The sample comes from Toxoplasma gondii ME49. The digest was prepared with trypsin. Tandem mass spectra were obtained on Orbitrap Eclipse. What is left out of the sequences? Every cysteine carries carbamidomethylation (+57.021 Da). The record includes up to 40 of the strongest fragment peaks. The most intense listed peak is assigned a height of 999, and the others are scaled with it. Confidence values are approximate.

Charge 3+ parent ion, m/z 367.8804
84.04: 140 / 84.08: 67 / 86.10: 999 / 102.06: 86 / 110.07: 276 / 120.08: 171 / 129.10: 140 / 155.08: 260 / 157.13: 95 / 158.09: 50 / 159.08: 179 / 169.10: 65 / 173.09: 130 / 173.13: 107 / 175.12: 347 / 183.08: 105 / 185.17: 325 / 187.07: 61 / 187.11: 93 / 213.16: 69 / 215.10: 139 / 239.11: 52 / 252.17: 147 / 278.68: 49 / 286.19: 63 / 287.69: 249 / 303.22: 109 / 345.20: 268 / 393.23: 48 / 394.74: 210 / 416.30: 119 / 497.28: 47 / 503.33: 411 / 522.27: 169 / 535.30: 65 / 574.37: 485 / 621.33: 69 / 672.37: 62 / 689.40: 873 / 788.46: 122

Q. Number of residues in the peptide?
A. Residues: 10.

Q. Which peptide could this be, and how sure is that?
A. EALVDASLKR
Estimated confidence: secure
Could also be: none in contention

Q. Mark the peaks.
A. {"84.04": "E-H2O immonium", "84.08": "K-NH3 immonium", "86.10": "L/I immonium", "102.06": "a1", "158.09": "y1-NH3", "159.08": "internal AS", "173.09": "a2", "175.12": "y1", "183.08": "b2-H2O", "185.17": "internal LV-CO", "187.07": "internal DA", "187.11": "internal VD-CO", "213.16": "internal LV", "215.10": "internal VD", "252.17": "y4(2+)", "278.68": "y5-H2O(2+)", "286.19": "y2-NH3", "287.69": "y5(2+)", "303.22": "y2", "345.20": "y6(2+)", "394.74": "y7(2+)", "416.30": "y3", "503.33": "y4", "574.37": "y5", "672.37": "y6-NH3", "689.40": "y6", "788.46": "y7"}

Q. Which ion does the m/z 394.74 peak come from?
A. The signal at m/z 394.74 corresponds to y7(2+), namely the last 7 residues (VDASLKR), charge 2+.

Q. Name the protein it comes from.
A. RNA helicase (TGME49_312280, A0A125YKC6), residues 656 to 665.

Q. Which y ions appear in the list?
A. y1, y2, y3, y4, y5, y6 and y7.

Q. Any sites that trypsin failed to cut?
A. Count: 1. Location: after K9.